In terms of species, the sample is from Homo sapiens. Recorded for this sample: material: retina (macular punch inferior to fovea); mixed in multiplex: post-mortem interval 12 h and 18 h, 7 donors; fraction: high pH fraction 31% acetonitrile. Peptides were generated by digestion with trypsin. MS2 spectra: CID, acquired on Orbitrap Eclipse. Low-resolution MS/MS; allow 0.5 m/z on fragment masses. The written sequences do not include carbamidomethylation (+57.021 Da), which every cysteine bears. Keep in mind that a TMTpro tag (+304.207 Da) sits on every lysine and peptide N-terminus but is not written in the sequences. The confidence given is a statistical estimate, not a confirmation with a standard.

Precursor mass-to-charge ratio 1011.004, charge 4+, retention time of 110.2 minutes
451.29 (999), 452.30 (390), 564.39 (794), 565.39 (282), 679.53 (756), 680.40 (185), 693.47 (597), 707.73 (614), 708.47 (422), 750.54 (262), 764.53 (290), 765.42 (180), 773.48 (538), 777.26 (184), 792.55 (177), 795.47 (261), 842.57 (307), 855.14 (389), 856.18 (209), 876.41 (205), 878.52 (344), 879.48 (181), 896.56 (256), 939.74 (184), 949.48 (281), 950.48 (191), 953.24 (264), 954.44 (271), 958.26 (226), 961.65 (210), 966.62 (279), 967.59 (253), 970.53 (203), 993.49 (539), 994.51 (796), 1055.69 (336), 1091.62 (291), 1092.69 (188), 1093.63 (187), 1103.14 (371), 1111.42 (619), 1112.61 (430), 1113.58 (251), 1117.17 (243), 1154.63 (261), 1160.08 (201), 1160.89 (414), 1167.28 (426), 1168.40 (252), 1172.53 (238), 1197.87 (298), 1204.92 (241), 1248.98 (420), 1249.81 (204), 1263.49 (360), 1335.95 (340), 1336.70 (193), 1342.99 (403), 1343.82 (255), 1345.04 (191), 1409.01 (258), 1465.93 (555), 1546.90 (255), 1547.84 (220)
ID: LYDVTFENAGMYQCIAENTYGAIYANAELK
Estimated confidence: near certain, 99%
Modified residues: only the fixed ones
Share of listed intensity explained: 44%
Bond coverage: 17 of 29
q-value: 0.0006
Source protein: Contactin-1 (CNTN1, Q12860)
Location: 378-407
Order not shown by the fragments: L1-V4, F6-E7, N8-A9, G10-M11, C14-I15, A16-T19, Y20-A22
Fragment assignments: y1 = 451.29; y1 isotope = 452.30; y2 = 564.39; y2 isotope = 565.39; y3 = 693.47; y4 = 764.53; y4 isotope = 765.42; b4 = 795.47; y5 = 878.52; y5 isotope = 879.48; b5 = 896.56; y6 = 949.48; y6 isotope = 950.48; y15^2 = 966.62; b15^2 = 1055.69; y17^2 = 1103.14; y7 = 1112.61; y7 isotope = 1113.58; b7-18 = 1154.63; y18^2 = 1167.28; b7 = 1172.53; y19^2 = 1248.98; b19^2 = 1263.49; y10-17 = 1336.70; y21^2 = 1342.99; b22^2 = 1409.01; b24^2 = 1546.90